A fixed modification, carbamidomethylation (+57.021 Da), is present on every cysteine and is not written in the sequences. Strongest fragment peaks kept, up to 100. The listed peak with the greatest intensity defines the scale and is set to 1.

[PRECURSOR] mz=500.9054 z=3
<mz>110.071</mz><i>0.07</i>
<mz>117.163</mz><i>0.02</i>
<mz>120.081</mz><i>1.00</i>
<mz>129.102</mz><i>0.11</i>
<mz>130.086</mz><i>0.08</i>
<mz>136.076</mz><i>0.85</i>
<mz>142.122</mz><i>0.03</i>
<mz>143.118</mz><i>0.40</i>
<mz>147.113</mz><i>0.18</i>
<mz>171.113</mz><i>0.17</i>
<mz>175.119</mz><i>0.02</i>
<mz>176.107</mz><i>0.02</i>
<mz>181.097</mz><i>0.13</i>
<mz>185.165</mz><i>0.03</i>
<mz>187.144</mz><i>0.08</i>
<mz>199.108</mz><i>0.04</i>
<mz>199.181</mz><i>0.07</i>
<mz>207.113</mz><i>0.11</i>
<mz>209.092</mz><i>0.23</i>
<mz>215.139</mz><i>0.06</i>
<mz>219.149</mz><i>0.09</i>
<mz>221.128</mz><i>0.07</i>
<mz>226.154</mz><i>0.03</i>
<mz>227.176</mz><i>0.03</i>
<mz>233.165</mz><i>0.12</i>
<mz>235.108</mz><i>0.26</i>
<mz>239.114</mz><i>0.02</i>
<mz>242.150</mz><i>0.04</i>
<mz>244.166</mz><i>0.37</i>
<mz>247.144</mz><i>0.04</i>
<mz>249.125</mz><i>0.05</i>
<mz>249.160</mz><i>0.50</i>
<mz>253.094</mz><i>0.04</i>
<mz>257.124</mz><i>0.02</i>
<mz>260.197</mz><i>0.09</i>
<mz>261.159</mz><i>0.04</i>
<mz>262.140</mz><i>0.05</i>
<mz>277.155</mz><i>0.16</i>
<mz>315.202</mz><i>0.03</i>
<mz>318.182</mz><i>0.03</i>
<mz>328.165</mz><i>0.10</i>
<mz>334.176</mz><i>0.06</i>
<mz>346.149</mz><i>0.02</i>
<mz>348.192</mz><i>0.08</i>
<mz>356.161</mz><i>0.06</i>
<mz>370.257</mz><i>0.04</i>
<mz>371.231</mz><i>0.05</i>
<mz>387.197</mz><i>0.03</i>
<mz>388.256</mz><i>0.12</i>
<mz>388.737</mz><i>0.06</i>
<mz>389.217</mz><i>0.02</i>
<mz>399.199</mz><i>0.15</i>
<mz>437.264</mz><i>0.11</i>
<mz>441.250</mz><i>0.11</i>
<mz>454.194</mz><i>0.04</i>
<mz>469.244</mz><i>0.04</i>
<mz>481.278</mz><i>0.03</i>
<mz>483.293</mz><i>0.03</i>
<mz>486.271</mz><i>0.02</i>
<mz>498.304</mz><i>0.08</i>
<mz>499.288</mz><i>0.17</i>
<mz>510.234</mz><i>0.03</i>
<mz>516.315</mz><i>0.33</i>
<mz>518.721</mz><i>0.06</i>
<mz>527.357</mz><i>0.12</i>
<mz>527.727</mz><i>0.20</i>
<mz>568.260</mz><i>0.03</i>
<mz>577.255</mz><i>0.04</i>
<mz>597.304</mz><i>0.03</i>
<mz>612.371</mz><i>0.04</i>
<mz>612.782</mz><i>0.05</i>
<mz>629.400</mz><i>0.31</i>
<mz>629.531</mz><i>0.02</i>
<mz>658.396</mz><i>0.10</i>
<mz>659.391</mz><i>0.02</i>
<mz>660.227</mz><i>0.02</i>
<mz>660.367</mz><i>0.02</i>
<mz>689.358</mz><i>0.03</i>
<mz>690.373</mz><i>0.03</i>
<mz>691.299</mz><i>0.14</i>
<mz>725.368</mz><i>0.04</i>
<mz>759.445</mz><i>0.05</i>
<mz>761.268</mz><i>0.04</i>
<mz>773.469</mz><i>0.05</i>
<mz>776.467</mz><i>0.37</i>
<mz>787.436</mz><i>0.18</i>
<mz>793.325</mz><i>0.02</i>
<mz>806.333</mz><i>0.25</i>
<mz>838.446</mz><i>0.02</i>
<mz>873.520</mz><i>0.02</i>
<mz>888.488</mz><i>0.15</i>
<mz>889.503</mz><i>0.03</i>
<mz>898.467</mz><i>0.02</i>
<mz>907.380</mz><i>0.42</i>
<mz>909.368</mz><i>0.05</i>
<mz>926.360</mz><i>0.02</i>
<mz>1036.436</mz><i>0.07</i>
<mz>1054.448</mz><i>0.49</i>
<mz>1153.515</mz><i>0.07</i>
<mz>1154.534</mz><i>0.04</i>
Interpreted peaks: 120.081 Imm-F; 136.076 Imm-Y; 249.160 a2; 1054.448 y8; 907.380 y7; 143.118 int AV-CO; 235.108 int YA; 806.333 y6; 527.727 y8++; 147.113 y1; 171.113 int AV; 277.155 b2; 399.199 y3; 691.299 y5; 129.102 y1-H2O; 207.113 int YA-CO; 219.149 int VF-CO; 130.086 y1-NH3; 348.192 b3; 221.128 int FT-CO; 1036.436 y8-H2O; 1153.515 y9; 110.071 Imm-H; 518.721 y8-H2O++; 334.176 int YAV; 249.125 int FT; 262.140 y2; 612.782 y10++; 253.094 int HD; 247.144 int VF; 454.194 y7++; 568.260 y9-H2O++; 318.182 int AVF; 510.234 y4-H2O
Leading candidate: LYAVFTDYEHDK - 0.99
Mods: none
Precursor error: +0.7 ppm
Share of listed intensity explained: 57%
Protein match: Polyribonucleotide nucleotidyltransferase 1, mitochondrial (Pnpt1, Q8K1R3)
Location: 295-306
Order not fixed by the main ion series: L1-Y2, Y8-E9

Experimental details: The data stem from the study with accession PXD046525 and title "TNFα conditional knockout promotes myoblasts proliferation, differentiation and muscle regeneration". The sample comes from Mus musculus. Sample conditions: material: primary myoblasts; genotype: floxed control (Tnf flox); time: 2 days differentiation; extract: nuclear protein fraction. Proteins were digested with trypsin. Measured on Orbitrap Exploris 480 (HCD).